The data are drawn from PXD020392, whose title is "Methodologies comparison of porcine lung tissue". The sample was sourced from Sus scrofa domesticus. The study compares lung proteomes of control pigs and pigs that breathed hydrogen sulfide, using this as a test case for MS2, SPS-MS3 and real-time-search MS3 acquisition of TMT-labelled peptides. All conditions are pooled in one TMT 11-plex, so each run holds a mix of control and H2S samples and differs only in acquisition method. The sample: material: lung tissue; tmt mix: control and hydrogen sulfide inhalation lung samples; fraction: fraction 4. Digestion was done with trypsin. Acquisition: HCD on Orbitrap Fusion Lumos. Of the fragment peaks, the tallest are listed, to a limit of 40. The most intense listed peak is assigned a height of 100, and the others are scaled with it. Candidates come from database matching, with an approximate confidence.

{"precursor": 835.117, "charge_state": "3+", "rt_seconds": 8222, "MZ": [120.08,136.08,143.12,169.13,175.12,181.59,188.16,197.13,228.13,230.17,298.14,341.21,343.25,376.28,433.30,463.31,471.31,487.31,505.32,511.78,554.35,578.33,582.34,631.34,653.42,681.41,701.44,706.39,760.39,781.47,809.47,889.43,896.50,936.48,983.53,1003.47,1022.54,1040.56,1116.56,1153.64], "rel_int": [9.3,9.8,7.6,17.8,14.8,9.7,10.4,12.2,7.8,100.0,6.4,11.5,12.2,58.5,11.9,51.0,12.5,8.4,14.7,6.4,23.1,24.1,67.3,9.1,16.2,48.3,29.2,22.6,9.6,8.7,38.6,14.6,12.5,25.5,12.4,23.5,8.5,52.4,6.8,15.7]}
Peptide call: (tmt)-VD(-h2o)GVVQSSGILDSVTEQDSK(tmt) (0.85)
Formula: C101[13C]8H181N25[15N]2O39
Monoisotopic mass: 2502.3219 Da
Matched intensity: 69%
Bonds covered: 12 of 19
Precursor neutral mass: 2502.329 Da
Order not shown by the fragments: V1-V4, L11-V14, T15-E16
Peak annotations: y1 376.28 | y2 463.31 | y3 578.33 | y4 706.39 | y6 936.48 | b4 582.34 | b5 681.41 | b6 809.47 | b7 896.50 | b8 983.53 | b9 1040.56 | b10 1153.64 | b9-H2O 1022.54 | a4 554.35 | a5 653.42 | a6 781.47 | internal VQ 228.13 | tag ion 230.17